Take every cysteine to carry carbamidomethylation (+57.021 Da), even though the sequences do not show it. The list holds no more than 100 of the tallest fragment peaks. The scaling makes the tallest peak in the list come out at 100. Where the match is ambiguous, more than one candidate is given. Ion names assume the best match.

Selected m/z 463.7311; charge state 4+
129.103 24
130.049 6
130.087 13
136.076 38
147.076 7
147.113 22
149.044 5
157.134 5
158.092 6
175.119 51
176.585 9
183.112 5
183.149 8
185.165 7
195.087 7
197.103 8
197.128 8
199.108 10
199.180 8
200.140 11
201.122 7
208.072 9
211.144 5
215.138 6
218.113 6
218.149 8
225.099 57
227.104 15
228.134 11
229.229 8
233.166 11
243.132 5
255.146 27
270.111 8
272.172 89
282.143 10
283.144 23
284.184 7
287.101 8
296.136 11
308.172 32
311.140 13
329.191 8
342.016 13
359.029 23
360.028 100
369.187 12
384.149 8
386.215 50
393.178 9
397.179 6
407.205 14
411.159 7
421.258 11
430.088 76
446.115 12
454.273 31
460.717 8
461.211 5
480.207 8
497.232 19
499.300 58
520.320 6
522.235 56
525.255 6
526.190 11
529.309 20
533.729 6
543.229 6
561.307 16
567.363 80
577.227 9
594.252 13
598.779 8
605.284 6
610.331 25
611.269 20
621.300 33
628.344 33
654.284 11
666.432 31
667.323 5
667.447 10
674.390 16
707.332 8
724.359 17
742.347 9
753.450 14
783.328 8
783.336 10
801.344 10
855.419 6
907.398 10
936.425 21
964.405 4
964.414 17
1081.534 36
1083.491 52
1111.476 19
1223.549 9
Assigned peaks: 175.119 y1, 272.172 y2, 386.215 y3, 499.300 y4, 628.344 y5, 225.099 b2, 296.136 b3, 411.159 b4, 526.190 b5, 654.284 b6, 801.344 b7, 964.414 b8, 1111.476 b9, 158.092 y1-NH3, 255.146 y2-NH3, 369.187 y3-NH3, 610.331 y5-H2O, 783.336 b7-H2O, 197.103 a2, 936.425 a8, 1083.491 a9, 136.076 immonium Y
Assignment: SHADDKFYFLELNPR
Certainty: 99%
Mods: none | Elemental formula: C85H122N22O25 | Calculated monoisotopic mass: 1850.8951 Da | Precursor error: +0.1 ppm | Matched intensity: 35% | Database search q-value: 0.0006 | Order not shown by the fragments: S1-H2

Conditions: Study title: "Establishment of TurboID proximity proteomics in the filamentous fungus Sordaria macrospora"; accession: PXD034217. The sample material stems from Sordaria macrospora. Sample conditions: material: mycelium; medium: Sordaria Westergaard's medium with 50 nM biotin and 40 mg/L arginine; time: 4 days growth; treatment: biotin boost 10 µM, 30 min; extract: biotin affinity purification (Strep-Tactin). The digest was prepared with trypsin. Data were collected on Q Exactive HF. Note that fragments of known charge are reported as if singly charged.